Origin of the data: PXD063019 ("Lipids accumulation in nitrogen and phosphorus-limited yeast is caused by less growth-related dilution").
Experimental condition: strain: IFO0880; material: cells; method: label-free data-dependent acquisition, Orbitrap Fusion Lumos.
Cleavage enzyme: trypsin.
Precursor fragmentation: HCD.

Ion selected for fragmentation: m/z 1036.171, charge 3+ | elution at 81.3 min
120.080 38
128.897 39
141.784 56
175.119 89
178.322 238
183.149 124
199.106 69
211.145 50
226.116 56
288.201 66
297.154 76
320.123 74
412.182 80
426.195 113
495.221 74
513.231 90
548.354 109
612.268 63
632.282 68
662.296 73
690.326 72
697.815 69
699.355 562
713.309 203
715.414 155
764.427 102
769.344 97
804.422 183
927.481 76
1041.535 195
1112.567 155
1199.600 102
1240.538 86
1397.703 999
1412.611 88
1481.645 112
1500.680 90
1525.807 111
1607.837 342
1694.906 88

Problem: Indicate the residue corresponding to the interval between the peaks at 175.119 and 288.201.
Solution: The spacing comes out at 113.082. That corresponds to leucine or isoleucine (L/I), residue mass 113.084.

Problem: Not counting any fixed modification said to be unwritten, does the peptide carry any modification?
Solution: No reportable modification.

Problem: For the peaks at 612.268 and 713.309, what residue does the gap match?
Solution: Gap: 101.041 | Match: threonine (T) | Residue mass: 101.048

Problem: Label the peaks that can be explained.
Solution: 175.119 [y1 +R], 288.201 [y2 +L], 548.354 [y4 +FI], 764.427 [y6 +TD], 927.481 [y7 +Y], 1041.535 [y8 +N], 1112.567 [y9 +A], 1199.600 [y10 +S], 1397.703 [y12 +PT], 699.355 [y12²⁺], 1607.837 [y14 +PL], 804.422 [y14²⁺], 426.195 [b5], 612.268 [b7 +AD], 713.309 [b8 +T], 1240.538 [b14], 1412.611 [b16 +TA], 1481.645 [b17-H2O], 183.149 [int PL-CO], 199.106 [int TP], 211.145 [int PL], 226.116 [int PGA], 297.154 [int PGAA], 412.182 [int PGAAD], 513.231 [int PGAADT], 120.080 [Imm-F]

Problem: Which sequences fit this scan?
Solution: AEPGAADTPSANSATASPLPTSANYTDFILR, probability 99%

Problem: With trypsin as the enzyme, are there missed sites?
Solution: None were missed.

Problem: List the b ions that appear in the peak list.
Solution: b5, b7, b8, b14 and b16.